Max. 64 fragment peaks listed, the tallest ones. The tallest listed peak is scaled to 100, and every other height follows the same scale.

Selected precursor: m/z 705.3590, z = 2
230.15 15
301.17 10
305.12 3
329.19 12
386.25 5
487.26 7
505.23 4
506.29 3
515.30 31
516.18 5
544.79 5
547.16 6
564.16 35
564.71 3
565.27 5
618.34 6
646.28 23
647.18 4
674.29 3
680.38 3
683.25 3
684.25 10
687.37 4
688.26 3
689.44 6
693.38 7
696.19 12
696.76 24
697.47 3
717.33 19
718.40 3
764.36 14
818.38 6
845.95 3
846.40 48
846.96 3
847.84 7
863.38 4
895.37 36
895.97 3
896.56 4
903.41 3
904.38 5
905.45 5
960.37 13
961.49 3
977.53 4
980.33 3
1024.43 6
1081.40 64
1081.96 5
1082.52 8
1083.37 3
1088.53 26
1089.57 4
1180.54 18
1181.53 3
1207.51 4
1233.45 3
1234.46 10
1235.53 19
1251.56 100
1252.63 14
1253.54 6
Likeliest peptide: [TMT6plex]-VGEMAENQFR, almost certain, 99%
Modifications: a TMT 6/10/11-plex tag on the N-terminus | Calculated monoisotopic mass: 1408.6972 Da | Share of listed intensity explained: 58% | Bond coverage: 9 of 9 | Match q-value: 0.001 | Measured neutral mass: 1408.703 Da
Peaks accounted for:
* 301.17 = a1+
* 305.12 = y2-NH3+
* 329.19 = b1+
* 386.25 = b2+
* 487.26 = a3+
* 515.30 = b3+
* 516.18 = b3+ iso1
* 547.16 = y4-NH3+
* 564.16 = y4+
* 618.34 = a4+
* 646.28 = b4+
* 647.18 = b4+ iso1
* 693.38 = y5+
* 696.19 = p-H2O++
* 717.33 = b5+
* 718.40 = b5+ iso1
* 764.36 = y6+
* 818.38 = a6+
* 846.40 = b6+
* 895.37 = y7+
* 960.37 = b7+
* 961.49 = b7+ iso1
* 1024.43 = y8+
* 1081.40 = y9+
* 1088.53 = b8+
* 1089.57 = b8+ iso1
* 1207.51 = a9+
* 1235.53 = b9+

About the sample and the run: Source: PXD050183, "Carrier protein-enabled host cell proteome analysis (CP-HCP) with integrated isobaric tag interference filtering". The sample derives from Escherichia coli. Protein digestion was performed with trypsin. Which instrument and fragmentation? Orbitrap Fusion and CID. Fragments were measured at unit resolution, so match them within 0.5 m/z.